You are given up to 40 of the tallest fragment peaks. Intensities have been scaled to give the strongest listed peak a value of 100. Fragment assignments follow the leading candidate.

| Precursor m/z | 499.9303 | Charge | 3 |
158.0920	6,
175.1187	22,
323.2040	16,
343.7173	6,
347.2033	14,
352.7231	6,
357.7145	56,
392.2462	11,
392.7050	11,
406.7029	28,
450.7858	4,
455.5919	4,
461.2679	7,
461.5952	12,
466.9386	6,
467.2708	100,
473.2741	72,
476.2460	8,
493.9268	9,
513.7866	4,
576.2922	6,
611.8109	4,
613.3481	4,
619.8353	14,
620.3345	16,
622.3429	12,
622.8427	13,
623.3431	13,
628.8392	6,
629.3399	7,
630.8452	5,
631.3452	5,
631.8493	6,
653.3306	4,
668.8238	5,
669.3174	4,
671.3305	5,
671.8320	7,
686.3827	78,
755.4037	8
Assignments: 175.12 y1; 347.20 y3; 476.25 y4; 686.38 y6; 392.25 b1; 323.20 b3(2+); 406.70 b4(2+); 576.29 b7(2+); 611.81 b8(2+); 158.09 y1-NH3; 755.40 y7-H3PO4; 357.71 b4-H3PO4(2+); 613.35 b9-H3PO4(2+); 653.33 b9-H2O(2+); 467.27 prec-H3PO4(3+); 493.93 prec-H2O(3+)
Peptide call: (tmtpro)-SPRS(ph)PLEATR - near certain
Modifications: a TMTpro tag on the N-terminus and phosphorylation on S4
Intensity explained: 60%
Bond coverage: 7 of 9
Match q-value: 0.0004
Residues whose order the peaks leave open: P2-R3, P5-L6

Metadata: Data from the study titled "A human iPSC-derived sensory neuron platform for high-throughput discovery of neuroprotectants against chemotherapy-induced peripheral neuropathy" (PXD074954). Organism of origin: Homo sapiens. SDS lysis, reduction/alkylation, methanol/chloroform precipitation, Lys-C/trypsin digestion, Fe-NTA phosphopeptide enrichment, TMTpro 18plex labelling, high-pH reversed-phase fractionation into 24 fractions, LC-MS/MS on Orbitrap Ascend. Recorded for this sample: run type: fraction series; extract: Fe-NTA phosphopeptide enrichment; fraction: 21. Proteins were digested with trypsin. Acquisition details: instrument Orbitrap Ascend, fragmentation HCD.